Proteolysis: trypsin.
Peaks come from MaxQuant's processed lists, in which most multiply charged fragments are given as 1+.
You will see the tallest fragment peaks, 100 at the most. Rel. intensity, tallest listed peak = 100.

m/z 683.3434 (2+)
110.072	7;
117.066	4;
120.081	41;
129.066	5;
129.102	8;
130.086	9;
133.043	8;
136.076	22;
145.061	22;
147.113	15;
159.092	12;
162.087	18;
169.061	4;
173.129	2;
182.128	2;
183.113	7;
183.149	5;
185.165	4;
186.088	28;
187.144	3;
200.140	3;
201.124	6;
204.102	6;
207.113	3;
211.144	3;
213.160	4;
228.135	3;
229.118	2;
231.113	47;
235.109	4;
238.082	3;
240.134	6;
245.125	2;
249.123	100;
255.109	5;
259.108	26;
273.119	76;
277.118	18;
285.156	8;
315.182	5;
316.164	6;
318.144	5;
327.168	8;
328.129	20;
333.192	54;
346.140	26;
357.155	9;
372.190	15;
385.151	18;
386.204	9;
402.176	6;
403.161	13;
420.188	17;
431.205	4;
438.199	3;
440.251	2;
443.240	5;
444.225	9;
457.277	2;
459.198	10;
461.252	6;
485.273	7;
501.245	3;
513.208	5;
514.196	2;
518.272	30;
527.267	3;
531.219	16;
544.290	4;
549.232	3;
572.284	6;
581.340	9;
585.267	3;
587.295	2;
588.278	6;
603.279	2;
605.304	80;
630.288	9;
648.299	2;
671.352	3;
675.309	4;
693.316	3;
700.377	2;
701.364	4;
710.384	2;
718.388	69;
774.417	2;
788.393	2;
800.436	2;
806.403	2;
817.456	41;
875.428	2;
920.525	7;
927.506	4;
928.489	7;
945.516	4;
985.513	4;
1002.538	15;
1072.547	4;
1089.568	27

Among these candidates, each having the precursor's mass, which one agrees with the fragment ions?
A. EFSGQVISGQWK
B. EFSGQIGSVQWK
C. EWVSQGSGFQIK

EFSGQVISGQWK, option A. b and y ions matched in the spectrum: 13 for A, 9 for B and 2 for C.

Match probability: 0.99
Assigned peaks: int. SG-CO at 117.066; immonium F at 120.081; y1-H2O at 129.102; y1-NH3 at 130.086; int. SG at 145.061; y1 at 147.113; immonium W at 159.092; int. IS-CO at 173.129; int. IS-H2O at 183.113; int. VI-CO at 185.165; int. GQ at 186.088; int. QV-CO at 200.140; int. IS at 201.124; int. FS-CO at 207.113; int. VI at 213.160; int. QV at 228.135; int. FS at 235.109; a2 at 249.123; int. SGQ-H2O at 255.109; b2-H2O at 259.108; int. SGQ at 273.119; b2 at 277.118; int. GQV at 285.156; y2-H2O at 315.182; y2-NH3 at 316.164; y2 at 333.192; b3-H2O at 346.140; int. SGQV at 372.190; int. ISGQ at 386.204; b4-H2O at 403.161; int. FSGQ at 420.188; y3-H2O at 443.240; y3-NH3 at 444.225; int. SGQW at 459.198; y3 at 461.252; y4-NH3 at 501.245; y4 at 518.272; b5-H2O at 531.219; b5 at 549.232; y5-H2O at 587.295; y5-NH3 at 588.278; y5 at 605.304; b6-H2O at 630.288; b6 at 648.299; y6-H2O at 700.377; y6-NH3 at 701.364; y6 at 718.388; y7-NH3 at 800.436; y7 at 817.456; y8-H2O at 927.506; y8-NH3 at 928.489; y8 at 945.516; y9-NH3 at 985.513; y9 at 1002.538; y10-NH3 at 1072.547; y10 at 1089.568